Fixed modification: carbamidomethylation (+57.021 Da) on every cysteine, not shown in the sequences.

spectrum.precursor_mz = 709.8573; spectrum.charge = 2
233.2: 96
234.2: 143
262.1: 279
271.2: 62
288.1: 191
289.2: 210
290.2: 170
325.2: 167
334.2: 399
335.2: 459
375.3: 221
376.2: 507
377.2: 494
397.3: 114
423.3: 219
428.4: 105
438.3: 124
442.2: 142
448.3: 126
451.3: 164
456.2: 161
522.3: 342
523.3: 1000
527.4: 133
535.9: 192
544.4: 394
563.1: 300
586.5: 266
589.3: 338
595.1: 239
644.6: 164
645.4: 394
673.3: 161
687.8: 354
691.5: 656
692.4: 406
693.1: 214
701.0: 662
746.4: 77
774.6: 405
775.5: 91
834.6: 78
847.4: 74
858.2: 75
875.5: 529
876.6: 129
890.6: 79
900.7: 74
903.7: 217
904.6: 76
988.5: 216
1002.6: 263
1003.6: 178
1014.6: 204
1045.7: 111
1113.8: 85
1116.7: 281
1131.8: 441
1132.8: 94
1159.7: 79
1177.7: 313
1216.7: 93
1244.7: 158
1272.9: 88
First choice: MREVETELQQR (secure)
PTMs: none | Precursor mass error: +1.2 ppm | Explained intensity: 34% | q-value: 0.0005 | From protein: D-isomer specific 2-hydroxyacid dehydrogenase family protein (NWMN_1754, A0A0H3KDL7) | Neutral mass: 1417.700 Da | Stretches of unproven order: none
Peak identities: b2-NH3+ (271.2); b7++ (438.3); y4-NH3+ (527.4); y4+ (544.4); y10++ (644.6); b5+ (645.4); p-H2O++ (701.0); b6+ (746.4); y6+ (774.6); y6+ 13C (775.5); a7+ (847.4); b7+ (875.5); b7+ 13C (876.6); y7+ (903.7); y7+ 13C (904.6); b8+ (988.5); y8+ (1002.6); y8+ 13C (1003.6); b9+ (1116.7); y9+ (1131.8); y9+ 13C (1132.8); a10+ (1216.7); b10+ (1244.7)

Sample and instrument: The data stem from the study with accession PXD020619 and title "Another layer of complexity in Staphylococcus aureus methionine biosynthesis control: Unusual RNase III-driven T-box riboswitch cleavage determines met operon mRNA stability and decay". The biological source of the sample is Staphylococcus aureus subsp. aureus str. Newman. Experimental condition: strain: Newman; material: cells; medium: chemically defined medium without methionine; treatment: methionine addition after methionine deprivation; dose: 10 mM methionine. The protein sample was treated with trypsin for digestion. Fragment tolerance: 0.5 m/z.